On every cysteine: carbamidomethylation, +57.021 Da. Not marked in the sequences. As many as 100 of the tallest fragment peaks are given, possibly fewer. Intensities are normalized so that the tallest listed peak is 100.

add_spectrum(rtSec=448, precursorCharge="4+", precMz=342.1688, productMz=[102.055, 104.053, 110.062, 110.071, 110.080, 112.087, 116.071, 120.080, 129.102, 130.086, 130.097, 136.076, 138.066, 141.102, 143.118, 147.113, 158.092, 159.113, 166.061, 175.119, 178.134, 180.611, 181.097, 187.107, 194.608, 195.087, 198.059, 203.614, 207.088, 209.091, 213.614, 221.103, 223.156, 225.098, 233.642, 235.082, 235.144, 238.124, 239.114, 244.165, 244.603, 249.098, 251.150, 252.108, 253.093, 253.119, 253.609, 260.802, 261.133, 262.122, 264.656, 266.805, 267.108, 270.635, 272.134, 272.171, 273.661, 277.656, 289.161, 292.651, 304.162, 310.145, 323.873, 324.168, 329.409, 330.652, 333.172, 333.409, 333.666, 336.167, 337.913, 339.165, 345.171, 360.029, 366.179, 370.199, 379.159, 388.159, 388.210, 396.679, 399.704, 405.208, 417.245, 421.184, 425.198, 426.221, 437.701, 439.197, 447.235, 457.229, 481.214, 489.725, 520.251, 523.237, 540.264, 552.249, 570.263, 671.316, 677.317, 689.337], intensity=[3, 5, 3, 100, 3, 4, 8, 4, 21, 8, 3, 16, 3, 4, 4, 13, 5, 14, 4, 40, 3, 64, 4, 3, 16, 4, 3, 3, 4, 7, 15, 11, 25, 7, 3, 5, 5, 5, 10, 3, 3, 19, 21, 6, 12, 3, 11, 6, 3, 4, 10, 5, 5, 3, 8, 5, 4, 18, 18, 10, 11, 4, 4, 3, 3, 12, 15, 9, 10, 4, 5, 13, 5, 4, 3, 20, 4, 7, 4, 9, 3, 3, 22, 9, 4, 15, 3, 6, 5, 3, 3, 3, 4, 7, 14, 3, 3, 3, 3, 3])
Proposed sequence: HLHSVDHNHNR - very high, 99%
Molecular formula: C56H84N24O17
Monoisotopic mass: 1364.6446 Da
Precursor mass error: +1.1 ppm
Cleavages seen: 9 of 10
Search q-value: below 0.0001
Neutral mass: 1364.646 Da
Identified fragments: 110.07 [Imm-H]; 112.09 [Imm-R-NH3]; 158.09 [y(1)-NH3+]; 159.11 [int. SV-CO]; 175.12 [y(1)+]; 187.11 [int. SV]; 194.61 [b(3)++]; 207.09 [int. HS-H2O]; 213.61 [y(3)++]; 223.16 [a(2)+]; 225.10 [int. HS]; 238.12 [b(4)++]; 251.15 [b(2)+]; 252.11 [int. HN]; 253.09 [int. DH]; 262.12 [y(4)-NH3++]; 270.64 [y(4)++]; 272.13 [y(2)-NH3+]; 289.16 [y(2)+]; 324.17 [int. HSV]; 330.65 [y(5)-NH3++]; 336.17 [b(6)-H2O++]; 337.91 [p-NH3++++]; 339.17 [y(5)++]; 345.17 [b(6)++]; 370.20 [b(3)-H2O+]; 388.21 [b(3)+]; 396.68 [y(6)++]; 426.22 [y(3)+]; 437.70 [y(7)-NH3++]; 439.20 [int. HSVD]; 457.23 [b(4)-H2O+]; 481.21 [y(8)-NH3++]; 489.73 [y(8)++]; 523.24 [y(4)-NH3+]; 540.26 [y(4)+]; 677.32 [y(5)+]; 689.34 [b(6)+]

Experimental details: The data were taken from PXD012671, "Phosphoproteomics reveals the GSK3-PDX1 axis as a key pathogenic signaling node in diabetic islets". Species listed for the study: Homo sapiens and Mus musculus. Sample conditions: material: pancreatic islets. The peptides come from proteins digested with trypsin. For these measurements the instrument was Q Exactive and fragmentation was done by HCD.